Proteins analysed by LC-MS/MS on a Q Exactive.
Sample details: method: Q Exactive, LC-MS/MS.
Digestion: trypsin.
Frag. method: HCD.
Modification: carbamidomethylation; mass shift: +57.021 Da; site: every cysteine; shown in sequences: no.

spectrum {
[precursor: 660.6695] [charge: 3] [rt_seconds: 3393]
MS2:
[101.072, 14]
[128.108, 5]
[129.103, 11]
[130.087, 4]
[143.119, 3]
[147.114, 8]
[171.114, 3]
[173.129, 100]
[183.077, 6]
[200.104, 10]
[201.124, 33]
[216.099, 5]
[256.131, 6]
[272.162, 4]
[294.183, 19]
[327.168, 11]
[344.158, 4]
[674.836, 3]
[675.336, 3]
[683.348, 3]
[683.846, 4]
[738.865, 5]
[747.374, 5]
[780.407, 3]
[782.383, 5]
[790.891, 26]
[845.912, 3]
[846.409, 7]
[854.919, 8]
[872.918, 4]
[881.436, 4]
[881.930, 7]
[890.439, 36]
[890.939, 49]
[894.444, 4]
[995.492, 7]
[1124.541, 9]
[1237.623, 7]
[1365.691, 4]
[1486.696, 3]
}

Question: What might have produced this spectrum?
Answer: TVAQSQQLETNSQRDFK
Assignment confidence: 0.99
Not ruled out: none close

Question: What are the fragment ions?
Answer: 101.072 is imm(Q); 129.103 is y1-H2O; 130.087 is y1-NH3; 143.119 is int. VA-CO; 147.114 is y1; 171.114 is int. VA; 173.129 is a2; 200.104 is int. AQ; 201.124 is b2; 216.099 is int. QS; 272.162 is b3; 294.183 is y2; 344.158 is int. QSQ; 674.836 is y11-NH3++; 675.336 is y11-NH3++ isotope; 683.348 is y11++; 683.846 is y11++ isotope; 738.865 is y12-NH3++; 747.374 is y12++; 780.407 is y6; 782.383 is y13-NH3++; 790.891 is y13++; 845.912 is y14-H2O++; 846.409 is y14-NH3++; 854.919 is y14++; 881.436 is y15-H2O++; 881.930 is y15-NH3++; 890.439 is y15++; 890.939 is y15++ isotope; 894.444 is y7; 995.492 is y8; 1124.541 is y9; 1237.623 is y10; 1365.691 is y11